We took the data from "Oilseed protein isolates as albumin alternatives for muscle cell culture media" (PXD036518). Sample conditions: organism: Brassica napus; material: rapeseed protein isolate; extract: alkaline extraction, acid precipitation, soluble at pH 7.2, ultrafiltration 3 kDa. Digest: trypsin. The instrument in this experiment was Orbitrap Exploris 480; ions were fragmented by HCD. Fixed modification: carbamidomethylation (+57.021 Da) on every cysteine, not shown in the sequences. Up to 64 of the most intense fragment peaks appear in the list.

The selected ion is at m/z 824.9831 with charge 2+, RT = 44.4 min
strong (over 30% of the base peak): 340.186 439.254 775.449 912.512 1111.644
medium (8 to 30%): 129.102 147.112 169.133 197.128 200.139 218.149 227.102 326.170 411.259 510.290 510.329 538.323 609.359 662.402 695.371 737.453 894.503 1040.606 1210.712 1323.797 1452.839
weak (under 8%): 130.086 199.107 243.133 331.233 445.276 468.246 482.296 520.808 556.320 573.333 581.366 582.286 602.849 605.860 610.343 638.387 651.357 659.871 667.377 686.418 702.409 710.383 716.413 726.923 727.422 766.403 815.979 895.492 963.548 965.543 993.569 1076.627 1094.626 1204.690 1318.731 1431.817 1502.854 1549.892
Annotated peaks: 129.102 is y1-H2O+, 130.086 is y1-NH3+, 147.112 is y1+, 169.133 is a2+, 197.128 is b2+, 199.107 is int PE-CO, 200.139 is y2-H2O+, 218.149 is y2+, 227.102 is int PE, 243.133 is int EL, 326.170 is b3+, 331.233 is y3+, 340.186 is int PEL, 411.259 is a4+, 439.254 is b4+, 445.276 is y4+, 468.246 is int PELQ, 510.290 is int PELVA, 510.329 is a5+, 520.808 is y9++, 538.323 is b5+, 573.333 is y5+, 581.366 is a6+, 582.286 is int PELQN, 602.849 is b11++, 605.860 is y11++, 609.359 is b6+, 638.387 is int PELVAK, 651.357 is b12-NH3++, 659.871 is b12++, 662.402 is y12++, 686.418 is y6+, 695.371 is int PELQNI, 716.413 is b13++, 726.923 is y13++, 727.422 is y13++ isotope, 737.453 is b7+, 775.449 is y14++, 815.979 is p-H2O++, 894.503 is y8-H2O+, 895.492 is y8-NH3+, 912.512 is y8+, 963.548 is b9+, 1040.606 is y9+, 1076.627 is b10+, 1094.626 is y10-NH3+, 1111.644 is y10+, 1204.690 is b11+, 1210.712 is y11+, 1318.731 is b12+, 1323.797 is y12+, 1431.817 is b13+, 1452.839 is y13+, 1502.854 is b14+, 1549.892 is y14+
Proposed peptide: VPELVAKPELQNIAK
Match confidence: 0.99
Other possibilities: nothing close
Modified residues: none
Calculated monoisotopic mass: 1647.9560 Da
Share of listed intensity explained: 96%
Bonds covered: 13 of 14